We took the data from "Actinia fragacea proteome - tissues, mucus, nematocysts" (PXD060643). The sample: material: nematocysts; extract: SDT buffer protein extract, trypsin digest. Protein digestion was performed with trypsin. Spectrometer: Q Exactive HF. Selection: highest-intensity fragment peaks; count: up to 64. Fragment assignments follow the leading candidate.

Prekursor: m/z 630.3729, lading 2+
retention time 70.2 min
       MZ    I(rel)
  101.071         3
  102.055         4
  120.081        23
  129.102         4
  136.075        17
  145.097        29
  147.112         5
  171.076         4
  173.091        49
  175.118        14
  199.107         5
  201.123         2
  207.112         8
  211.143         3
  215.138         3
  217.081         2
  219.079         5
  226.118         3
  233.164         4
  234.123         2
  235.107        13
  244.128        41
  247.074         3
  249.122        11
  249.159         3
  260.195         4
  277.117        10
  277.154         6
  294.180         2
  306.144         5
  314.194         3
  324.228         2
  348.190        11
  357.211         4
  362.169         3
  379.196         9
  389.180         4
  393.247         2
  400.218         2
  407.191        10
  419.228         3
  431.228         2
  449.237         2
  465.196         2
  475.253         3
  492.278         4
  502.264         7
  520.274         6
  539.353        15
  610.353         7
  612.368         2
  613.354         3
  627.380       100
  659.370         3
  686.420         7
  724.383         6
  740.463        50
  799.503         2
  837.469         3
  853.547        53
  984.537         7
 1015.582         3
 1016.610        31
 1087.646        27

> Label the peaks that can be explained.
102.06 (imm. E); 136.08 (imm. Y); 145.10 (a2); 173.09 (b2); 175.12 (y1); 207.11 (int. AY-28); 211.14 (int. IP); 226.12 (b3-18); 235.11 (int. AY); 244.13 (b3); 249.16 (int. YL-28); 277.15 (int. YL); 306.14 (int. AAY); 314.19 (y5(2+)); 324.23 (int. LIP); 348.19 (int. AYL); 379.20 (a4); 389.18 (b4-18); 400.22 (y3-17); 407.19 (b4); 419.23 (int. AAYL); 492.28 (a5); 502.26 (b5-18); 520.27 (b5); 610.35 (y5-17); 627.38 (y5); 740.46 (y6); 853.55 (y7); 1016.61 (y8); 1087.65 (y9)

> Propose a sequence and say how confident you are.
1) TAAYLIPLLER | confident
Probably co-isolated: DMSELFPPVVK, 2+, precursor 631.33. Ions: 147.11 (y1); 247.07 (b2); 539.35 (y5); 686.42 (y6); 799.50 (y7); 1015.58 (y9)